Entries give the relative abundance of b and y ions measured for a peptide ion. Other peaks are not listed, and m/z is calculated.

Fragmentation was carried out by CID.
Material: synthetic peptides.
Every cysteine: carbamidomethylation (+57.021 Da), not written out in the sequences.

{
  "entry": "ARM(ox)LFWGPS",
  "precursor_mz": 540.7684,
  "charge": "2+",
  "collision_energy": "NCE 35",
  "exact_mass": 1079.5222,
  "ions": [[203.1026,42,"y2"],[228.1455,2,"b2"],[260.1241,39,"y3"],[318.1703,9,"b5^2+"],[375.1809,3,"b3"],[411.2100,1,"b6^2+"],[439.7207,6,"b7^2+"],[446.2034,71,"y4"],[488.2471,59,"b8^2+"],[488.2650,59,"b4"],[505.2498,1,"y8^2+"],[593.2719,21,"y5"],[635.3334,91,"b5"],[706.3559,2,"y6"],[821.4127,100,"b6"],[853.3913,5,"y7"],[878.4341,73,"b7"],[975.4869,1,"b8"]]
}

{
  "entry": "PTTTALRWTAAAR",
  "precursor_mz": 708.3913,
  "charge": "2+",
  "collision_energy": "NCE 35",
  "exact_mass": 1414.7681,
  "ions": [[199.1077,1,"b2"],[246.1561,3,"y2"],[300.1554,16,"b3"],[317.1932,9,"y3"],[338.1823,2,"y6^2+"],[371.2163,8,"b7^2+"],[388.2303,13,"y4"],[401.2031,4,"b4"],[416.2328,5,"y7^2+"],[464.2560,7,"b8^2+"],[472.2402,12,"b5"],[489.2780,18,"y5"],[508.2934,12,"y9^2+"],[550.2984,11,"b10^2+"],[558.8173,11,"y10^2+"],[585.3243,12,"b6"],[609.3411,11,"y11^2+"],[621.3355,18,"b12^2+"],[659.8649,20,"y12^2+"],[675.3573,100,"y6"],[741.4254,26,"b7"],[831.4584,7,"y7"],[927.5047,42,"b8"],[944.5425,5,"y8"],[1015.5796,4,"y9"],[1028.5524,11,"b9"],[1099.5895,27,"b10"],[1116.6272,5,"y10"],[1170.6266,12,"b11"],[1241.6637,63,"b12"],[1318.7227,1,"y12"]]
}

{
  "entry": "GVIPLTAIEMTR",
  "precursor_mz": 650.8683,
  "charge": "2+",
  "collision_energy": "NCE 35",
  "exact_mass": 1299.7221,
  "ions": [[270.1812,6,"b3"],[276.1666,1,"y2"],[367.2340,1,"b4"],[407.2071,2,"y3"],[411.2129,1,"y7^2+"],[467.7549,1,"y8^2+"],[480.3181,1,"b5"],[516.2813,100,"y9^2+"],[536.2497,5,"y4"],[572.8234,20,"y10^2+"],[581.3657,3,"b6"],[622.3575,1,"y11^2+"],[720.3709,5,"y6"],[765.4869,3,"b8"],[821.4186,6,"y7"],[894.5295,2,"b9"],[934.5026,1,"y8"],[1025.5699,1,"b10"],[1031.5554,50,"y9"],[1126.6177,1,"b11"],[1144.6394,1,"y10"]]
}

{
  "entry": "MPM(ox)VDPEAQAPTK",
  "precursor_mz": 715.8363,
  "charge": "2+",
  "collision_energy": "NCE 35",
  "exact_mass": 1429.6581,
  "ions": [[229.1005,1,"b2"],[248.1605,1,"y2"],[345.2133,12,"y3"],[376.1359,7,"b3"],[416.2504,10,"y4"],[475.2043,13,"b4"],[478.7378,2,"y9^2+"],[528.2720,1,"y10^2+"],[544.3090,3,"y5"],[590.2313,53,"b5"],[601.7897,14,"y11^2+"],[615.3461,10,"y6"],[650.3161,77,"y12^2+"],[687.2841,1,"b6"],[744.3887,2,"y7"],[816.3267,4,"b7"],[841.4414,100,"y8"],[887.3638,3,"b8"],[956.4683,49,"y9"],[1015.4223,6,"b9"],[1055.5367,22,"y10"],[1086.4595,10,"b10"],[1183.5122,1,"b11"],[1202.5721,11,"y11"],[1284.5599,3,"b12"],[1299.6249,3,"y12"]]
}